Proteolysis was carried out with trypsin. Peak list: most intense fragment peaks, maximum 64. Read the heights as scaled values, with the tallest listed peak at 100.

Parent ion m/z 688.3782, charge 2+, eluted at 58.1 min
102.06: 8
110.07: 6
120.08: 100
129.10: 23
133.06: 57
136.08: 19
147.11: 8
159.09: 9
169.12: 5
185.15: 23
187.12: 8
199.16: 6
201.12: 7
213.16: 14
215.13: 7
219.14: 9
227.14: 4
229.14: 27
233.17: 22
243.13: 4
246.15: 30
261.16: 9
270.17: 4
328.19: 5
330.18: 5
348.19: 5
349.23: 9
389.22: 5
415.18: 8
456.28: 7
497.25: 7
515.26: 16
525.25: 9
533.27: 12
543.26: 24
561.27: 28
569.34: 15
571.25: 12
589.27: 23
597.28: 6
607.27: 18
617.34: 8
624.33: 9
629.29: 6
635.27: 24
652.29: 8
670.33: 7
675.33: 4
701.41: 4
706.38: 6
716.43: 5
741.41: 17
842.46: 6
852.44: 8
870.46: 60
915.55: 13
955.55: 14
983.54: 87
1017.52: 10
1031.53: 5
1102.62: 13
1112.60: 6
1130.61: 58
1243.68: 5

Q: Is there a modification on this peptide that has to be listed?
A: No, nothing to report.

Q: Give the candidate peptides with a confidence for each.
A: KLDVLGDEIFIN, probability 98%

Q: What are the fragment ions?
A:
| m/z | ion |
|---|---|
| 102.06 | immonium E |
| 120.08 | immonium F |
| 133.06 | y1 |
| 213.16 | int. VL |
| 233.17 | int. IF-CO |
| 243.13 | int. EI |
| 261.16 | int. IF |
| 328.19 | int. LDV |
| 415.18 | int. LGDE |
| 456.28 | b4 |
| 741.41 | b7 |
| 842.46 | a8 |
| 852.44 | b8-H2O |
| 870.46 | b8 |
| 955.55 | a9 |
| 983.54 | b9 |
| 1102.62 | a10 |
| 1112.60 | b10-H2O |
| 1130.61 | b10 |

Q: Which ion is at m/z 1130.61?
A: The peak at m/z 1130.61 is assigned to b10, which represents the first 10 residues (KLDVLGDEIF), charge 1+.

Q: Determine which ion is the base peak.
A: Ion immonium F is the peak at m/z 120.08: the immonium ion of phenylalanine.